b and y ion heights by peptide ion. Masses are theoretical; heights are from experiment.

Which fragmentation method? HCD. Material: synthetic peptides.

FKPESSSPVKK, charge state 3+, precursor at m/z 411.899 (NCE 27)
147.113  6 = y1,
236.168  15 = y4²⁺,
251.637  1 = b4²⁺,
275.208  9 = y2,
276.171  15 = b2,
279.684  5 = y5²⁺,
295.153  2 = b5²⁺,
323.200  1 = y6²⁺,
338.669  1 = b6²⁺,
366.716  2 = y7²⁺,
373.223  1 = b3,
374.276  3 = y3,
382.185  1 = b7²⁺,
430.711  1 = b8²⁺,
431.237  1 = y8²⁺,
471.329  31 = y4,
479.764  100 = y9²⁺,
502.266  1 = b4,
543.811  6 = y10²⁺,
558.361  7 = y5,
589.298  2 = b5,
645.393  5 = y6,
676.330  3 = b6,
732.425  17 = y7,
763.362  1 = b7,
861.468  7 = y8,
958.520  1 = y9,
959.483  1 = b9

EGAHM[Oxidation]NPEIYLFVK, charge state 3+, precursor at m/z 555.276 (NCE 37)
147.113  78 = y1,
197.128  5 = y3²⁺,
246.181  72 = y2,
328.626  5 = b6²⁺,
377.153  84 = b7²⁺,
393.250  96 = y3,
395.167  16 = b4,
504.792  7 = y8²⁺,
506.334  61 = y4,
542.203  21 = b5,
656.246  75 = b6,
669.397  100 = y5,
782.481  92 = y6,
882.341  17 = b8,
911.524  20 = y7

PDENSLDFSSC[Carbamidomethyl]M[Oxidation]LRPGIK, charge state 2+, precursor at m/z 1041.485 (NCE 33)
147.113  9 = y1,
213.087  76 = b2,
342.130  66 = b3,
414.271  100 = y4,
456.173  76 = b4,
543.205  37 = b5,
570.372  40 = y5,
771.316  74 = b7,
935.445  21 = y16²⁺,
990.522  17 = y8,
992.959  13 = y17²⁺,
1077.554  41 = y9,
1164.586  59 = y10,
1311.655  63 = y11,
1426.682  73 = y12,
1539.766  18 = y13

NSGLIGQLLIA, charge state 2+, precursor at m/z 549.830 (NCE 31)
202.082  36 = b2,
203.139  100 = y2,
259.104  34 = b3,
372.188  39 = b4,
485.272  15 = b5,
670.352  46 = b7,
783.436  64 = b8,
896.520  23 = b9

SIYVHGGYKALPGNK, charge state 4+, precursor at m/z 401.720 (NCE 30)
147.113  9 = y1,
201.123  15 = b2,
208.119  13 = y4²⁺,
261.156  10 = y2,
318.177  13 = y3,
364.187  9 = b3,
381.209  9 = y11³⁺,
397.217  9 = b11³⁺,
414.231  1 = y12³⁺,
415.230  100 = y4,
463.255  1 = b4,
468.586  5 = y13³⁺,
502.780  12 = y10²⁺,
528.314  11 = y5,
571.309  40 = y11²⁺,
599.351  13 = y6,
620.844  8 = y12²⁺,
702.375  1 = y13²⁺,
877.420  3 = b8,
947.531  3 = y9,
1004.552  7 = y10